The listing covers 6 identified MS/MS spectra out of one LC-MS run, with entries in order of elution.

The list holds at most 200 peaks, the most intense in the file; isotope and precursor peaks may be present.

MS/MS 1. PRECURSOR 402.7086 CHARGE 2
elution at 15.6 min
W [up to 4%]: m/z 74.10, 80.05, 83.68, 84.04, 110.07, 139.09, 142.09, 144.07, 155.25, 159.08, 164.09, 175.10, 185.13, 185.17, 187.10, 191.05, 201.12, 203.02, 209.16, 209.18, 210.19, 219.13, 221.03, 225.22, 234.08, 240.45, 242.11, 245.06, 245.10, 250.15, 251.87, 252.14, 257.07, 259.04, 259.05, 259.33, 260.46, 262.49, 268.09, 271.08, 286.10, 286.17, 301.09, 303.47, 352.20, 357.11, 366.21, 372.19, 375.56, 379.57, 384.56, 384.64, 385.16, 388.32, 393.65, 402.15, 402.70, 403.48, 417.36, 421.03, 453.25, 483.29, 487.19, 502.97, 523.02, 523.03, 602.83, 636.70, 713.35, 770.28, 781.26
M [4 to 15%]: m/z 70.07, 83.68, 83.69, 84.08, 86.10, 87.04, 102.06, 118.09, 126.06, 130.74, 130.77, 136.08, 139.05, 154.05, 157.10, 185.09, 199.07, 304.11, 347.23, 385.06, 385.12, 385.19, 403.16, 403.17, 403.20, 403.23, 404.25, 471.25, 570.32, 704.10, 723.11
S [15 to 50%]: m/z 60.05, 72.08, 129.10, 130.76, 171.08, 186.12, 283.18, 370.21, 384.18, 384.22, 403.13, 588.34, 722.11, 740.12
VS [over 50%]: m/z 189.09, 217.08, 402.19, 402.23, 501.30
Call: SESPGKTV, secure, 99%
Elemental formula: C33H57N9O14
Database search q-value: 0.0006
Protein: Immunoglobulin lambda variable 6-57 (IGLV6-57, P01721)
Neutral mass: 803.403 Da
Matched peaks: a2 189.09, b2 217.08, y5 501.30, y6 588.34, internal-PGK 283.18, internal-SPGK 370.21, internal-GK 186.12, internal-PGKT 384.22, a1 60.05, Imm-V 72.08, Imm-P 70.07, b3 304.11, internal-SP-CO 157.10, y6-H2O 570.32, internal-SP 185.09, y3 347.23, Imm-K-NH3 84.08, Imm-E 102.06, y1 118.09, b2-H2O 199.07, Imm-E-H2O 84.04, y2 219.13, internal-SPG 242.11, y5-H2O 483.29, y2-H2O 201.12, b3-H2O 286.10

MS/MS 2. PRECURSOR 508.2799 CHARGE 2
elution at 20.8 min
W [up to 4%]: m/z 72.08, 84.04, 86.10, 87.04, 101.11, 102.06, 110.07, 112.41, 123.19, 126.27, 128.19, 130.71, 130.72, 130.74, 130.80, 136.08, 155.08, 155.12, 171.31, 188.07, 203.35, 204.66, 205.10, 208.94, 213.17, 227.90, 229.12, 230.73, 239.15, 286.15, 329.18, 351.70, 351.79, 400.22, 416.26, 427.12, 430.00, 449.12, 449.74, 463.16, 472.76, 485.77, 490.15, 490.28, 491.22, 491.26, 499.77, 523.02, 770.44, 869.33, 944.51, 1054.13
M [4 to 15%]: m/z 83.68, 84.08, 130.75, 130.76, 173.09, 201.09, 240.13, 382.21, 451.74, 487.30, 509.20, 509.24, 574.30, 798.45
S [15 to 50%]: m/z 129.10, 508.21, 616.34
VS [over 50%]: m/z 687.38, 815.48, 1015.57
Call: AEKAEAQRL, secure, 99%
Elemental formula: C42H74N14O15
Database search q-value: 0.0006
Protein: Guanylate-binding protein 5 (GBP5, Q96PP8)
Neutral mass: 1014.545 Da
Matched peaks: y6 687.38, y7 815.48, y5 616.34, y4 487.30, a2 173.09, y7-NH3 798.45, Imm-K-NH3 84.08, b2 201.09, b4-H2O 382.21, b4 400.22, parent-NH3^2 499.77, y3 416.26, Imm-L/I 86.10, Imm-E 102.06, y8^2 472.76, y8 944.51, b3 329.18, Imm-K 101.11, Imm-E-H2O 84.04

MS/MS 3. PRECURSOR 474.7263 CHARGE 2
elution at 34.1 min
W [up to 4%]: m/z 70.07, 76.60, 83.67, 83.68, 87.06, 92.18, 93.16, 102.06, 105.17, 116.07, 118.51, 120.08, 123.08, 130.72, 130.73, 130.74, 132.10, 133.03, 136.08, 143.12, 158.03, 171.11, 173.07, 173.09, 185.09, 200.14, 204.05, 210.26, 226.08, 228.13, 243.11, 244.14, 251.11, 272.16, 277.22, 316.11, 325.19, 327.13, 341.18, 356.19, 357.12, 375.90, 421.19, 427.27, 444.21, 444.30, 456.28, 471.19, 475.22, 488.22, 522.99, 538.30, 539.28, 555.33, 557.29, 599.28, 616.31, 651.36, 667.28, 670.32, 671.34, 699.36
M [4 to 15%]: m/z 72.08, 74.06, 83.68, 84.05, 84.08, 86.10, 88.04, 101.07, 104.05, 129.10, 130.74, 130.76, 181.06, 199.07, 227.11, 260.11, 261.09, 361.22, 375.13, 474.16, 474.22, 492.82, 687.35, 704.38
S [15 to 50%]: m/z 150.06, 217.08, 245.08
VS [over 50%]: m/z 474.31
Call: DEAKLNQM, secure, 99%
Elemental formula: C38H65N11O15S
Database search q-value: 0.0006
Protein: Lysine-specific demethylase 9 (RSBN1, Q5VWQ0)
Neutral mass: 947.438 Da
Matched peaks: a2 217.08, b2 245.08, y1 150.06, y6-NH3 687.35, Imm-E-H2O 84.05, Imm-M 104.05, Imm-L/I 86.10, Imm-Q 101.07, a1 88.04, y6 704.38, y2-NH3 261.09, y3-NH3 375.13, Imm-K-NH3 84.08, y2-H2O 260.11, Imm-E 102.06, internal-LN 228.13, b5 557.29, y5-NH3 616.31, b5-H2O 539.28, internal-AK 200.14, b6 671.34, b3 316.11, internal-LNQ 356.19, b4 444.21, internal-NQ 243.11, internal-AKLN 427.27, y4-NH3 488.22, Imm-N 87.06

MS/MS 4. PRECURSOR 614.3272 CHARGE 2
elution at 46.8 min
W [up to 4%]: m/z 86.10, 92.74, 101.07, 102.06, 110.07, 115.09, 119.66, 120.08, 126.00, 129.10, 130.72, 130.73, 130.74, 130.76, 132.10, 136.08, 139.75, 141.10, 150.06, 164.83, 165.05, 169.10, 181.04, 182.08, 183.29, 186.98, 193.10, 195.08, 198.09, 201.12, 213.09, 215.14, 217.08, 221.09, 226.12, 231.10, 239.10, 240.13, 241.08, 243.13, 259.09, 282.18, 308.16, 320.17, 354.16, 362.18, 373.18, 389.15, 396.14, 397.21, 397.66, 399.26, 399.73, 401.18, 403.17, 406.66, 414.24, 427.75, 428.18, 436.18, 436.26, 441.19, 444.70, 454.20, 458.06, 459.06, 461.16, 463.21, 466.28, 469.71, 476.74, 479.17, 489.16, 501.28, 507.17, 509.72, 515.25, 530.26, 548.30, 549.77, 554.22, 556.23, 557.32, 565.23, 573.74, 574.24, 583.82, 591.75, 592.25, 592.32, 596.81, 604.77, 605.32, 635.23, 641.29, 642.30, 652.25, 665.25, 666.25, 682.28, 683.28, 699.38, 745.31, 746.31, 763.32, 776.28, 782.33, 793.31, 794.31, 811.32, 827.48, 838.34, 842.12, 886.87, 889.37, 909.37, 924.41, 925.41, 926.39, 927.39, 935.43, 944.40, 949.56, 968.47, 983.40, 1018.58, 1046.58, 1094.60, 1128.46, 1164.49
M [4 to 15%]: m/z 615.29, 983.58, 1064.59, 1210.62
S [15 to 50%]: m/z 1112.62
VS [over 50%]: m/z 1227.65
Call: DERKLRTFY, secure, 99%
Elemental formula: C55H86N16O16
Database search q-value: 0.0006
Protein: Small ribosomal subunit protein eS6 (RPS6, P62753)
Neutral mass: 1226.640 Da
Matched peaks: parent 1227.65, y8 1112.62, y7 983.58, Imm-Y 136.08, y1 182.08, y6 827.48, Imm-L/I 86.10, a8 1018.58, b8 1046.58, Imm-E 102.06, parent-H2O^2 605.32, b6^2 399.73, y8-NH3^2 548.30, y5 699.38, Imm-F 120.08, b3 401.18, a2 217.08, a3 373.18

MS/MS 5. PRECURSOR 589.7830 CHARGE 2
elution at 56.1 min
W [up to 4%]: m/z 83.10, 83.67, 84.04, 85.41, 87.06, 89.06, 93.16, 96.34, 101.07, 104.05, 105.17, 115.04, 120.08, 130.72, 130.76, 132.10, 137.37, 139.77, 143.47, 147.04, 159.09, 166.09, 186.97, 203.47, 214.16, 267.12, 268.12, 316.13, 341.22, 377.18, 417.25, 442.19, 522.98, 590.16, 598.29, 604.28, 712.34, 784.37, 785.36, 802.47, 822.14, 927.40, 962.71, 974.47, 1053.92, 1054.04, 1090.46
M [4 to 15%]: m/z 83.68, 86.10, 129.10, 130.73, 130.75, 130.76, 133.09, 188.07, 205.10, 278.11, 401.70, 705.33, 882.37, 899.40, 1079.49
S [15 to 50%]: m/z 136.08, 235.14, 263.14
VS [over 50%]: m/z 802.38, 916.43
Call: VYNPTRNEW, secure, 99%
Elemental formula: C53H75N15O16
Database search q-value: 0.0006
Protein: Kelch-like protein 21 (KLHL21, Q9UJP4)
Neutral mass: 1177.551 Da
Matched peaks: y6 802.38, y7 916.43, a2 235.14, Imm-Y 136.08, b2 263.14, y8 1079.49, internal-YN 278.11, y6^2 401.70, y5 705.33, y1 205.10, y7-NH3 899.40, internal-PTRNE 598.29, y6-NH3 785.36, b3 377.18, b8 974.47, y2-H2O 316.13, Imm-N 87.06, y6-H2O 784.37, y4 604.28, Imm-W 159.09, Imm-E-H2O 84.04

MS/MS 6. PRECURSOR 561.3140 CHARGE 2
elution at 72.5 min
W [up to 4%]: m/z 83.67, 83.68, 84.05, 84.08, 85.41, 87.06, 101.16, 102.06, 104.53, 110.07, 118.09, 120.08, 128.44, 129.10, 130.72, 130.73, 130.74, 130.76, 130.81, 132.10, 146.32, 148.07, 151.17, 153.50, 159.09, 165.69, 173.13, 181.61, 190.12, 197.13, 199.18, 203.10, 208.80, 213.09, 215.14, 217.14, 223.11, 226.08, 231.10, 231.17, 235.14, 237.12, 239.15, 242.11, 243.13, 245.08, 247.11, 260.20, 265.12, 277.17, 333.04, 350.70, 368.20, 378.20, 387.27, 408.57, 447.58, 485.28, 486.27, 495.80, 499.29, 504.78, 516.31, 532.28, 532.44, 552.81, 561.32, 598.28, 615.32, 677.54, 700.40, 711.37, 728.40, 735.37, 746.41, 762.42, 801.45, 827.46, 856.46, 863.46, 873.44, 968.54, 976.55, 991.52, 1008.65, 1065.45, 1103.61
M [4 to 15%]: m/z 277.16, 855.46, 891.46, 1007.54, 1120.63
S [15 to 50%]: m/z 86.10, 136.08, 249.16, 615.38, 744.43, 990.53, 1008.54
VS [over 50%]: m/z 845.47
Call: IYTEVRELV, secure, 99%
Elemental formula: C51H84N12O16
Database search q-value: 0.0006
Protein: Cytoskeleton-associated protein 4 (CKAP4, Q07065)
Neutral mass: 1120.613 Da
Matched peaks: y7 845.47, Imm-L/I 86.10, a2 249.16, Imm-Y 136.08, y8 1008.54, y5 615.38, y8-H2O 990.53, y6 744.43, b2 277.16, b7 891.46, y4 516.31, y7-H2O 827.46, y1 118.09, a7 863.46, internal-EL 243.13, internal-YT 265.12, b3 378.20, y8-H2O isotope 991.52, b7-H2O 873.44, internal-TEVR 486.27, y4-NH3 499.29, internal-TE 231.10, internal-YT-CO 237.12, internal-TE-CO 203.10, b6 762.42, Imm-E-H2O 84.05, internal-TE-H2O 213.09, internal-EL-CO 215.14, y2 231.17, Imm-E 102.06, internal-YT-H2O 247.11, parent-NH3^2 552.81

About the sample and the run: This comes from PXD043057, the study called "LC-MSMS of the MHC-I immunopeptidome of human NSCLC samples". Material from Homo sapiens was analysed. Sample details: material: lung tumor tissue; clinical group: non-small cell lung carcinoma; extract: MHC class I immunoprecipitation (W6/32), eluted peptides. The peptides were measured without protease digestion. The experiment used orbitrap as its mass spectrometer.